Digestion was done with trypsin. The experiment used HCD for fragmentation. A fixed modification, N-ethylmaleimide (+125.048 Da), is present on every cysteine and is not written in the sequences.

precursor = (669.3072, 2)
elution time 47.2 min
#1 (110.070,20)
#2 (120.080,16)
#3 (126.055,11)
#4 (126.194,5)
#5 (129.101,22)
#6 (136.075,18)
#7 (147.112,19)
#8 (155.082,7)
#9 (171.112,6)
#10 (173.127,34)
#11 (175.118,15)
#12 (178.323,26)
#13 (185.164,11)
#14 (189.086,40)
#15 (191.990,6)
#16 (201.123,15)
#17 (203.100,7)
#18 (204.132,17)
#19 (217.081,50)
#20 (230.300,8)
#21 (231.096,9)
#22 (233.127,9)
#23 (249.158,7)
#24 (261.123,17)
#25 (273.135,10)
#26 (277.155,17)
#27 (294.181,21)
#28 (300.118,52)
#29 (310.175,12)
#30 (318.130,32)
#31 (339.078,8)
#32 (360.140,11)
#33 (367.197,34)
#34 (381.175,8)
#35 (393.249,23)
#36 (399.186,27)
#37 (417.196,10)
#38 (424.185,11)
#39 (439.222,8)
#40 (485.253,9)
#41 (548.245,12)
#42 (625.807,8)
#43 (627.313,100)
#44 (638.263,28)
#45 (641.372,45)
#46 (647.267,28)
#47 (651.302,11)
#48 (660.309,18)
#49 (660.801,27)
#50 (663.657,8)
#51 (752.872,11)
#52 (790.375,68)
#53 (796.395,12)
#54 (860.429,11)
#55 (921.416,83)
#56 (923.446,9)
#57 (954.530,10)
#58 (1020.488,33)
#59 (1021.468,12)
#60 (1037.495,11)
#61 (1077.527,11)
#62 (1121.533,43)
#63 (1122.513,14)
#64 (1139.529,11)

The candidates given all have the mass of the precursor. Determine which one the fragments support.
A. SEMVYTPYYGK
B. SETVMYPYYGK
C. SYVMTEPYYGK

Answer: B (SETVMYPYYGK). b and y ions matched: 6 for A, 12 for B and 4 for C.

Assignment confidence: 0.99
Assignments: [(129.101, "y(1)-H2O"), (136.075, "Y immonium"), (147.112, "y(1)"), (173.127, "int TV-CO"), (189.086, "a(2)"), (201.123, "int TV"), (203.100, "int ET-CO"), (204.132, "y(2)"), (217.081, "b(2)"), (231.096, "int ET"), (233.127, "int YP-CO"), (261.123, "int YP"), (300.118, "b(3)-H2O"), (318.130, "b(3)"), (367.197, "y(3)"), (399.186, "b(4)-H2O"), (417.196, "b(4)"), (424.185, "int YPY"), (548.245, "b(5)"), (627.313, "y(5)"), (660.309, "parent-H2O^2"), (660.801, "parent-NH3^2"), (790.375, "y(6)"), (921.416, "y(7)"), (1020.488, "y(8)"), (1121.533, "y(9)")]